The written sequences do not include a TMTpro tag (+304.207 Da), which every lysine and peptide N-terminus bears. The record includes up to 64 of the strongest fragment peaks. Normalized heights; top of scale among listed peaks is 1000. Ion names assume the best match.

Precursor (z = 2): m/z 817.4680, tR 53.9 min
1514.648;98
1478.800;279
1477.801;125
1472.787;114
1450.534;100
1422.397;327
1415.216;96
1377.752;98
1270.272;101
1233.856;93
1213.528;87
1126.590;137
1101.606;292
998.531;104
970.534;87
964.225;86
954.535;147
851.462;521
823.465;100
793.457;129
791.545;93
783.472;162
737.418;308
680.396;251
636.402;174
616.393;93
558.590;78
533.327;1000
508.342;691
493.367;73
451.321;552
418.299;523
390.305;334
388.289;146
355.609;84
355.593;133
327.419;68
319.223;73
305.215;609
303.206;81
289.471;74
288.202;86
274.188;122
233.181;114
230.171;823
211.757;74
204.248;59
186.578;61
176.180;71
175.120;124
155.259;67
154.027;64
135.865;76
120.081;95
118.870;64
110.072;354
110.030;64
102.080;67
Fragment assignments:
mz,ion
451.321,y1 +K
508.342,y2 +G
636.402,y3 +Q
783.472,y4 +F
954.535,y6 +GN
1101.606,y7 +F
418.299,b1 +L
533.327,b2 +D
680.396,b3 +F
737.418,b4 +G
851.462,b5 +N
998.531,b6 +F
1126.590,b7 +Q
390.305,a1
823.465,a5
970.534,a6
120.081,Imm-F
305.215,cleaved tag
Peptide call: LDFGNFQGK
Confidence: 99%
Modifications: only the fixed ones
Elemental formula: C63[13C]14H118N14[15N]4O20
Theoretical neutral mass: 1632.9121 Da
Error: +5.7 ppm
Explained intensity: 55%
Bond coverage: 8 of 8
Measured neutral mass: 1632.921 Da
Stretches of unproven order: none

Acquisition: The sample originates from Mus musculus. The study examines how protein solubility (the insoluble proteome) changes in mouse white adipose tissue with aging. Soluble and insoluble tissue fractions were labeled with 18-plex TMT, pooled into one mix, and analyzed as a series of basic pH reverse phase fractions. Conditions of this sample: run type: fraction series; material: white adipose tissue; fraction: basic pH reverse phase fraction 40. Enzymatic digestion was performed using trypsin. The instrument in this experiment was Q Exactive HF; ions were fragmented by HCD.